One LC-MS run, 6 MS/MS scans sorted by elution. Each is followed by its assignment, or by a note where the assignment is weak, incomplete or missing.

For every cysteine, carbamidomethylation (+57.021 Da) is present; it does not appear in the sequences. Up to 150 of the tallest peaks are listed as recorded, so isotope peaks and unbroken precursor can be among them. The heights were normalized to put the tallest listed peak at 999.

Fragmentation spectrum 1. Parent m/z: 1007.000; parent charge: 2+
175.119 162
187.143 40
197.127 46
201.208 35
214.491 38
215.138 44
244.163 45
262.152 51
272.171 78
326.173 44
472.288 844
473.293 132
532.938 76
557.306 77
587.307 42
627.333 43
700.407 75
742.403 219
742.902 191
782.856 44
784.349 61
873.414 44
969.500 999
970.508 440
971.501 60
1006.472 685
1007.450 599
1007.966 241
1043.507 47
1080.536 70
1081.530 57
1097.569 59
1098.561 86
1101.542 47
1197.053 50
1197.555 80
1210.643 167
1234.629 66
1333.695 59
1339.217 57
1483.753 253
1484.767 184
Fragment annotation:
175.119 → y1
262.152 → y2
472.288 → y4
587.307 → y5
700.407 → y6
969.500 → y9
1097.569 → y10
1210.643 → y11
1483.753 → y14
215.138 → b2
1043.507 → b10
1197.555 → b12
1080.536 → y10-NH3
197.127 → b2-H2O
326.173 → b3-H2O
784.349 → b8-H2O
187.143 → a2
473.293 → y4 iso1
970.508 → y9 iso1
1081.530 → y10-NH3 iso1
1484.767 → y14 iso1
Ranking: {"LTEGQGSEIQPGDLDPLSR picked at isotope +1": "probable"}
Elemental formula: C84H138N24O33 | From protein: MAX gene-associated protein (MGA, Q8IWI9)

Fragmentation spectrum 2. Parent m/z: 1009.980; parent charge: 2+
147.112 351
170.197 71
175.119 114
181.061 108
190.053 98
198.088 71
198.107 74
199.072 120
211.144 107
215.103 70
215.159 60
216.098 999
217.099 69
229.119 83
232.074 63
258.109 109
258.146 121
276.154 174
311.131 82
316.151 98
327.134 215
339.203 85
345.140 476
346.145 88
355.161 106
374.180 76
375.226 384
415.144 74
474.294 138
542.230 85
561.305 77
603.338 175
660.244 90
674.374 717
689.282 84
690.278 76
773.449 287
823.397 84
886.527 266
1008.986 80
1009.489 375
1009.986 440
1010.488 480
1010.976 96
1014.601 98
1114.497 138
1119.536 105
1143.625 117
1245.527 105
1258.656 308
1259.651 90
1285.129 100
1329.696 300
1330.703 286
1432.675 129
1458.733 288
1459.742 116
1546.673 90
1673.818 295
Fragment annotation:
147.112 → y1
276.154 → y2
375.226 → y3
474.294 → y4
603.338 → y5
674.374 → y6
773.449 → y7
886.527 → y8
1143.625 → y10
1258.656 → y11
1329.696 → y12
1458.733 → y13
1673.818 → y15
216.098 → b2
345.140 → b3
689.282 → b6
1245.527 → b11
258.146 → y2-H2O
198.088 → b2-H2O
199.072 → b2-NH3
327.134 → b3-H2O
415.144 → b4-NH3
542.230 → b5-H2O
1009.489 → precursor^2
229.119 → internal EV
258.109 → internal QE
217.099 → b2 iso1
346.145 → b3 iso1
1009.986 → precursor^2 iso1
1010.488 → precursor^2 iso2
1259.651 → y11 iso1
1330.703 → y12 iso1
1459.742 → y13 iso1
Ranking: {"SQESQEADEQLVAEVVEK picked at isotope +1": "probable"}
Elemental formula: C83H136N22O36 | From protein: Transforming acidic coiled-coil-containing protein 1 (TACC1, O75410)

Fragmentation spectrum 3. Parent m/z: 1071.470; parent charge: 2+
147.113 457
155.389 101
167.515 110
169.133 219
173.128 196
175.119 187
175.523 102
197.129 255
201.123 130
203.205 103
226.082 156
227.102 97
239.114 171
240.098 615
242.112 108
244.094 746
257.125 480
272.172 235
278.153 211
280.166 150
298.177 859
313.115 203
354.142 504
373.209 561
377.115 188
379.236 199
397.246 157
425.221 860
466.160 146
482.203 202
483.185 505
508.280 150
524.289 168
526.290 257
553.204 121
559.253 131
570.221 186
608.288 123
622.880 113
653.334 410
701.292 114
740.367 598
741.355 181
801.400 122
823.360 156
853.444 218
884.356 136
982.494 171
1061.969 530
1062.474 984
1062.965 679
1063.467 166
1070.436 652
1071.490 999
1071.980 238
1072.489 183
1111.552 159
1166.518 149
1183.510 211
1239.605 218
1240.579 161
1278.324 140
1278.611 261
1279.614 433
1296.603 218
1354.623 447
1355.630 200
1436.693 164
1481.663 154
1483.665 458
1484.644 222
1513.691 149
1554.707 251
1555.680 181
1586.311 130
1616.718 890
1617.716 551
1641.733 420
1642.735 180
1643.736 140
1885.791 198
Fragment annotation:
147.113 → y1
278.153 → y2
425.221 → y3
524.289 → y4
653.334 → y5
740.367 → y6
853.444 → y7
982.494 → y8
1239.605 → y10
1354.623 → y11
1483.665 → y12
1554.707 → y13
1641.733 → y14
257.125 → b2
239.114 → b2-H2O
240.098 → b2-NH3
354.142 → b3-NH3
482.203 → b4-H2O
483.185 → b4-NH3
570.221 → b5-NH3
1061.969 → precursor-H2O^2
173.128 → internal LS-CO
201.123 → internal LS
226.082 → internal NE-H2O
244.094 → internal NE
1062.474 → precursor-H2O^2 iso1
1355.630 → y11 iso1
1642.735 → y14 iso1
1643.736 → y14 iso2
Ranking: {"QQNESAEDEQELSEVFMK picked at isotope +1": "probable"}
Elemental formula: C88H137N23O37S | From protein: DNA-directed RNA polymerase II subunit RPB4 (POLR2D, O15514)

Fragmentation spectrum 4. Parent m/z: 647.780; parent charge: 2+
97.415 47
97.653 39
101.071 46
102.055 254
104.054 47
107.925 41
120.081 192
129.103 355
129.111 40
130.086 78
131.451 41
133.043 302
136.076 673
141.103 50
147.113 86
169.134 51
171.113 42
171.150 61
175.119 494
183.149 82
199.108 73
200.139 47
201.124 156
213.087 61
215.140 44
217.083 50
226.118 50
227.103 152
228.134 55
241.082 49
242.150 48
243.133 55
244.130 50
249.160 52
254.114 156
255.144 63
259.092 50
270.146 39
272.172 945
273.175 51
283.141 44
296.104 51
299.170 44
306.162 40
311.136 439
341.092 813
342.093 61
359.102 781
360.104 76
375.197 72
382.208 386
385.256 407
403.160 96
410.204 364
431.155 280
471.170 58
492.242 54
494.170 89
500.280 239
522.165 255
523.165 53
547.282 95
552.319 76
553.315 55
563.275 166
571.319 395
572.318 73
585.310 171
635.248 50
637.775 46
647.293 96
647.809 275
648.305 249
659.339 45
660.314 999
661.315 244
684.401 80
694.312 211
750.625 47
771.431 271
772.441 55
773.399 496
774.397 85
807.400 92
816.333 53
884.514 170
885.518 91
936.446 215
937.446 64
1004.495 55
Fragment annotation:
175.119 → y1
272.172 → y2
385.256 → y3
500.280 → y4
660.314 → y5
773.399 → y6
359.102 → b3
522.165 → b4
635.248 → b5
255.144 → y2-NH3
341.092 → b3-H2O
494.170 → a4
101.071 → imm. Q
133.043 → imm. C(cam)
136.076 → imm. Y
273.175 → y2 iso1
342.093 → b3-H2O iso1
360.104 → b3 iso1
523.165 → b4 iso1
661.315 → y5 iso1
774.397 → y6 iso1
Ranking: {"(pyro)-QSCYLCDLPR": "confident"}
Elemental formula: C54H83N15O18S2

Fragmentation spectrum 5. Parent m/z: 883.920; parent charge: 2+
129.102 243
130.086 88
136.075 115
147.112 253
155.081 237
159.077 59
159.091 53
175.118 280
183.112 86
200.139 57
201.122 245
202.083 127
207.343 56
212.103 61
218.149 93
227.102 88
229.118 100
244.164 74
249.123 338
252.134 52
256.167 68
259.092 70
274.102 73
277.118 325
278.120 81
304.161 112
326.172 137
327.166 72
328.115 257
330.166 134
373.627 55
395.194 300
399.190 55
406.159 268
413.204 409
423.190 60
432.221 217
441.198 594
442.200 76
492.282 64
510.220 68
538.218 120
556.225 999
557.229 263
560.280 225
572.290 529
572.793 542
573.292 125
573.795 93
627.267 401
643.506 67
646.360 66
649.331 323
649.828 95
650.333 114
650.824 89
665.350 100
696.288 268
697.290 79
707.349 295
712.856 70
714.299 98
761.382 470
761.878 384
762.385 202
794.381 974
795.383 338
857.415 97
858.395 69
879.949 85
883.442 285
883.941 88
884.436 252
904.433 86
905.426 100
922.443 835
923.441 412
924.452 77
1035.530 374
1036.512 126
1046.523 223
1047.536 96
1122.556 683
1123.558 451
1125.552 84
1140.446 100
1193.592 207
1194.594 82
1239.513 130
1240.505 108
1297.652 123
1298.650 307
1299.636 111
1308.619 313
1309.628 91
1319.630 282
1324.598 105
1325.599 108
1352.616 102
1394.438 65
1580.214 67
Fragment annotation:
175.118 → y1
304.161 → y2
432.221 → y3
560.280 → y4
707.349 → y5
794.381 → y6
922.443 → y7
1035.530 → y8
1122.556 → y9
1193.592 → y10
1308.619 → y11
904.433 → y7-H2O
328.115 → b3-NH3
441.198 → b4-NH3
556.225 → b5-NH3
627.267 → b6-NH3
714.299 → b7-NH3
159.077 → internal AS
183.112 → internal SL-H2O
201.122 → internal SL
229.118 → internal LD
274.102 → internal DAS
330.166 → internal DTL
442.200 → b4-NH3 iso1
557.229 → b5-NH3 iso1
795.383 → y6 iso1
923.441 → y7 iso1
924.452 → y7 iso2
1123.558 → y9 iso1
1194.594 → y10 iso1
1309.628 → y11 iso1
Ranking: {"QDTLDASLQSFQQER picked at isotope +1": "likely", "Q(deam)DTLDASLQSFQQER": "unlikely"}
The extra dalton could be deamidation or an isotope peak.
From protein: Spectrin alpha chain, erythrocytic 1 (SPTA1, P02549)

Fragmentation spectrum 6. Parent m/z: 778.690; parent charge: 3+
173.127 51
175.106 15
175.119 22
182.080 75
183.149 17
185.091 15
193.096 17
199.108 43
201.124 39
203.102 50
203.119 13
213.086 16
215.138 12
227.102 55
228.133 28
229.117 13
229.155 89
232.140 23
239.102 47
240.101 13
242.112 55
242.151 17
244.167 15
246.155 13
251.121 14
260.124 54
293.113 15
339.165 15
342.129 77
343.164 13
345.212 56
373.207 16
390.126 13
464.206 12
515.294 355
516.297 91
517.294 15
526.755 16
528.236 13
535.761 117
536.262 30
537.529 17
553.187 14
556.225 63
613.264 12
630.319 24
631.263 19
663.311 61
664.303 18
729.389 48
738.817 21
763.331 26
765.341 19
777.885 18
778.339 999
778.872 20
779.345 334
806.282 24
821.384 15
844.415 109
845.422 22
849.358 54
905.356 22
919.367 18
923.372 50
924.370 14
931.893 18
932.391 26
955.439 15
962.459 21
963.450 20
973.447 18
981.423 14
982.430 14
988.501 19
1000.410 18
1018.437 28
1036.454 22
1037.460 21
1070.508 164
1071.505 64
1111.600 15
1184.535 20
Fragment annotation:
175.119 → y1
232.140 → y2
515.294 → y5
630.319 → y6
729.389 → y7
844.415 → y8
973.447 → y9
1070.508 → y10
535.761 → y10^2
201.124 → b2
923.372 → b8
1036.454 → b9
955.439 → y9-H2O
526.755 → y10-H2O^2
905.356 → b8-H2O
1018.437 → b9-H2O
173.127 → a2
185.091 → internal PS
199.108 → internal PE-CO
213.086 → internal N(deam)P
227.102 → internal PE
229.117 → internal IN(deam)
342.129 → internal N(deam)PE
556.225 → internal PEDVD
516.297 → y5 iso1
536.262 → y10^2 iso1
845.422 → y8 iso1
924.370 → b8 iso1
1037.460 → b9 iso1
1071.505 → y10 iso1
Ranking: {"VTFSEDDEIIN(deam)PEDVDPSVGR": "likely", "VTFSEDDEIINPEDVDPSVGR picked at isotope +1": "unlikely"}
The extra dalton could be deamidation or an isotope peak.
From protein: Nuclear inhibitor of protein phosphatase 1 (PPP1R8, Q12972)

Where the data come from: Material from Homo sapiens was analysed. This study profiles the proteome of human erythropoiesis using erythroid cells cultured from umbilical cord blood, following protein expression across successive stages of erythroid differentiation with label-free quantification. This dataset is one of four experiments. Each culture day was fractionated into four SCX fractions and injected on a Q Exactive, some fractions more than once. Erythroid cells differentiated in culture from cord blood; proteins digested, peptides separated into 4 SCX fractions, label-free LC-MS/MS on Q Exactive. Sample conditions: material: erythroid cells differentiated from umbilical cord blood; fraction: SCX fraction 2; method: label-free, Q Exactive. For digestion, trypsin was used. Acquired with HCD fragmentation.